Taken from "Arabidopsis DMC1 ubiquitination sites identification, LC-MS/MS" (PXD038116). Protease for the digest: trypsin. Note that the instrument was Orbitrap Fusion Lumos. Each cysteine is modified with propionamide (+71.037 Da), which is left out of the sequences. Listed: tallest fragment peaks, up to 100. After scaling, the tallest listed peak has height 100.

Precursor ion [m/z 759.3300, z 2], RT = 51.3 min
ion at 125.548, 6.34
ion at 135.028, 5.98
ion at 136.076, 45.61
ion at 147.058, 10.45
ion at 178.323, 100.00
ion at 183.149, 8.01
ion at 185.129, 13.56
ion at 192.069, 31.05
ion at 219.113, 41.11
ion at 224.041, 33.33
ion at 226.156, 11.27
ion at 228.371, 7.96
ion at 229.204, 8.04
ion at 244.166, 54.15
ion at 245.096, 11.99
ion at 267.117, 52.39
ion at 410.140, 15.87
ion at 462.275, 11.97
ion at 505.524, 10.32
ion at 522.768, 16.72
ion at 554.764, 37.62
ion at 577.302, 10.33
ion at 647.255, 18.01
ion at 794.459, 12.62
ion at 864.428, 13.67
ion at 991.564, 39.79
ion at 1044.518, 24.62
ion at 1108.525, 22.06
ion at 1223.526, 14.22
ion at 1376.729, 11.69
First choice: YMDPM[Oxidation]CLDAFPK
Confidence in the match: 0.99
Modified residues: oxidation on M5
Elemental formula: C67H100N14O20S3
Error: +3.6 ppm
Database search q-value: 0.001
Precursor neutral mass: 1516.645 Da
Stretches of unproven order: Y1-M2, P4-M5, C6-L7, A9-F10, P11-K12
Fragment matches: 136.076 = immonium Y, 226.156 = y2-H2O, 244.166 = y2, 267.117 = a2, 410.140 = b3, 462.275 = y4, 522.768 = y9-CH4SO++, 554.764 = y9++, 577.302 = y5, 647.255 = int. PM[Oxidation]CLD, 864.428 = y7, 1044.518 = y9-CH4SO, 1108.525 = y9, 1223.526 = y10